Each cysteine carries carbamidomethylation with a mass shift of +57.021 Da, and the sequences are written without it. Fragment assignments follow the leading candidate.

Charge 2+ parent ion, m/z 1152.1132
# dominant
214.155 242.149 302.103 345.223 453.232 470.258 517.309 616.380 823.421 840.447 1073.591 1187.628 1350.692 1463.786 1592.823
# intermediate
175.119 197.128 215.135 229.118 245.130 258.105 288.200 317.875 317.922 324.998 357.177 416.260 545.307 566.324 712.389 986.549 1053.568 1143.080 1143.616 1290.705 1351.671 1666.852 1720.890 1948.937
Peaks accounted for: 175.12 -> y1 +R; 288.20 -> y2 +L; 345.22 -> y3 +G; 416.26 -> y4 +A; 517.31 -> y5 +T; 616.38 -> y6 +V; 986.55 -> y9 +EQL; 1073.59 -> y10 +S; 1187.63 -> y11 +N; 1350.69 -> y12 +Y; 1463.79 -> y13 +L; 1592.82 -> y14 +E; 1720.89 -> y15 +Q; 242.15 -> b2 +QI; 470.26 -> b4 +ID; 840.45 -> b7 +LQE; 453.23 -> b4-NH3; 566.32 -> b5-NH3; 823.42 -> b7-NH3; 214.16 -> a2; 1143.62 -> precursor-NH3 2+; 229.12 -> internal-ID; 357.18 -> internal-DLQ
Sequence: QIIDLQELYNSEQLVTAGLR
Posterior probability: 99%
PTMs: none | Elemental formula: C101H167N27O34 | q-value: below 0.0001 | Measured neutral mass: 2302.212 Da

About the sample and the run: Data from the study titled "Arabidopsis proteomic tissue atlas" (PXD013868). The sample material stems from Arabidopsis thaliana. Tissues homogenized, trypsin digested; full proteome fractionated by hydrophilic strong anion exchange (24 fractions), phosphopeptides IMAC-enriched and basic RP fractionated; native SEC (Superose 6, 80 fractions); DDA on Q Exactive HF. Conditions of this sample: strain: Columbia-0; genotype: wild type. The protein sample was treated with trypsin for digestion. MS/MS on Q Exactive HF, fragmentation by HCD.